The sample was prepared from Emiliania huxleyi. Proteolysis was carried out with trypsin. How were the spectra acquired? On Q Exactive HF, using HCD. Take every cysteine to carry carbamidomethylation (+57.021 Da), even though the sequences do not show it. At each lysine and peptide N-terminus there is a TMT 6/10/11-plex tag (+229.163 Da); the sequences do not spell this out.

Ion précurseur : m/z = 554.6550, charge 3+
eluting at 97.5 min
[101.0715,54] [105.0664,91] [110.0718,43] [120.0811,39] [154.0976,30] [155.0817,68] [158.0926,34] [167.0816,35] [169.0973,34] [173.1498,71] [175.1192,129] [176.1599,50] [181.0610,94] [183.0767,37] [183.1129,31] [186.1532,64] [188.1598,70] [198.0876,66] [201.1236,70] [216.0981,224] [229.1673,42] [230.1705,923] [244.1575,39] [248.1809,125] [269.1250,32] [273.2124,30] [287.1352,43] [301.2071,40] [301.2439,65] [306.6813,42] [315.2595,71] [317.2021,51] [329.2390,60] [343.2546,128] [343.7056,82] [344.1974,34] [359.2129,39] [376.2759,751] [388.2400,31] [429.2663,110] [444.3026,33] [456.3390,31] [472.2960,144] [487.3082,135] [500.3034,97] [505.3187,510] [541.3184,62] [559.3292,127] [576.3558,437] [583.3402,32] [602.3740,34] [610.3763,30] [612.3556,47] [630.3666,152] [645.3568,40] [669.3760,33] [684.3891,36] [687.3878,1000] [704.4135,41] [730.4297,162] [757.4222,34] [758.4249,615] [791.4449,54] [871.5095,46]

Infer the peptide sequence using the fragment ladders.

A neutral mass of 1660.943 Da follows from the precursor at m/z 554.6550 with charge 3+.

The y-ion series, read from the C-terminus, with a start of 19.018 (water plus a proton):
y1 376.2759: +357.2581 = K(+229.16)
y2 505.3187: +129.0428 = E
y3 576.3558: +71.0371 = A
y4 704.4135: +128.0577 = Q
y5 791.4449: +87.0314 = S
From the last y ion to the whole peptide (MH+): 870.51 = a gap, left open

b ladder, read from the N-terminal end, beginning with a proton (1.007):
b1 343.2546: +342.2473 = L/I with the terminal +229.16
b2 472.2960: +129.0414 = E
b3 559.3292: +87.0332 = S
b4 630.3666: +71.0374 = A
b5 687.3878: +57.0212 = G
b6 758.4249: +71.0371 = A
b7 871.5095: +113.0846 = L/I

The assignment is LESAGAISQAEK, and calculation gives its mass as 1660.940 Da. The ladders do not distinguish L from I.

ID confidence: confident, 99%
Matched peaks:
101.0715,Q immonium
183.1129,IS-H2O internal
198.0876,SQ-H2O internal
201.1236,IS internal
216.0981,SQ internal
230.1705,intact tag
244.1575,y2-H2O++
269.1250,SQA-H2O internal
287.1352,SQA internal
315.2595,a1
343.2546,b1
343.7056,y4-H2O++
344.1974,y4-NH3++
376.2759,y1
444.3026,a2
472.2960,b2
487.3082,y2-H2O
505.3187,y2
541.3184,b3-H2O
559.3292,b3
576.3558,y3
602.3740,a4
612.3556,b4-H2O
630.3666,b4
669.3760,b5-H2O
687.3878,b5
704.4135,y4
730.4297,a6
758.4249,b6
791.4449,y5
871.5095,b7